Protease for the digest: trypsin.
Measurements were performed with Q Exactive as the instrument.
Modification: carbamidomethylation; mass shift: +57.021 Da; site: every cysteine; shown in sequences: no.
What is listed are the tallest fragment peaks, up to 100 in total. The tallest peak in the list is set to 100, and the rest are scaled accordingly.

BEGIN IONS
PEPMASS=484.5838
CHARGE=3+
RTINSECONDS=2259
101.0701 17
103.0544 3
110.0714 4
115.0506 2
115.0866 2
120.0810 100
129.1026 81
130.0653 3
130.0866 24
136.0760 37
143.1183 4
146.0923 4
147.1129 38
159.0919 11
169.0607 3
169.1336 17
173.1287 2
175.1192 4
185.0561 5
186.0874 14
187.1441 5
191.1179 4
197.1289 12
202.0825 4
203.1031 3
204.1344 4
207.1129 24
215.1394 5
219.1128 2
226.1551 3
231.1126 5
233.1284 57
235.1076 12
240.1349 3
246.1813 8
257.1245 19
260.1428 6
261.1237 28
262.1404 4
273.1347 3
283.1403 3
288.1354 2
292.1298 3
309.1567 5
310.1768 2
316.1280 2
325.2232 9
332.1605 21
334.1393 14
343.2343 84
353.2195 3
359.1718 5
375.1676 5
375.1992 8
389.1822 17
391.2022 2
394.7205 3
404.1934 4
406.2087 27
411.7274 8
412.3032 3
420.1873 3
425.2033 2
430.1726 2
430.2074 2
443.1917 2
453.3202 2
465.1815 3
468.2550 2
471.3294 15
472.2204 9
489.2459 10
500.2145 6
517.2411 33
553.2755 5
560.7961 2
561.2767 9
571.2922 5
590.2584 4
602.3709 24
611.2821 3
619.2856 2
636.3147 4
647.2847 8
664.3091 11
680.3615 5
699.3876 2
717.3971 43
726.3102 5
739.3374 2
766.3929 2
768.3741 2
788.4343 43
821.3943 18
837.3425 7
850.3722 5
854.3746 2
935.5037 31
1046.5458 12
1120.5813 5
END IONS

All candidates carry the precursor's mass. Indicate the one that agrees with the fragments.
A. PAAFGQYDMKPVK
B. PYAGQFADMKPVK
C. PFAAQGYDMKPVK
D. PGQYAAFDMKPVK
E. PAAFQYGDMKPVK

Option B: PYAGQFADMKPVK. In terms of matched b and y ions, the counts are 8 for A, 18 for B, 7 for C, 11 for D and 8 for E.

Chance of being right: 0.99
Fragment ions: y1 at 147.11, y2 at 246.18, y3 at 343.23, y4 at 471.33, y5 at 602.37, y6 at 717.40, y7 at 788.43, y7(2+) at 394.72, y8 at 935.50, y8(2+) at 468.26, y10 at 1120.58, y10(2+) at 560.80, b2 at 261.12, b3 at 332.16, b4 at 389.18, b5 at 517.24, b6 at 664.31, b8 at 850.37, y1-18 at 129.10, y1-17 at 130.09, y3-18 at 325.22, y4-18 at 453.32, y6-18 at 699.39, b5-17 at 500.21, b6-17 at 647.28, a2 at 233.13, a5 at 489.25, a6 at 636.31, internal PV-28 at 169.13, internal GQ at 186.09, internal FA-28 at 191.12, internal PV at 197.13, internal YA-28 at 207.11, internal FA at 219.11, internal KP at 226.16, internal YA at 235.11, internal AGQ at 257.12, internal MK at 260.14, internal YAG at 292.13, internal FAD at 334.14, internal DMK at 375.17, internal AGQF at 404.19, internal YAGQ at 420.19, internal FADM at 465.18, internal DMKP at 472.22, imm Q at 101.07, imm F at 120.08, imm Y at 136.08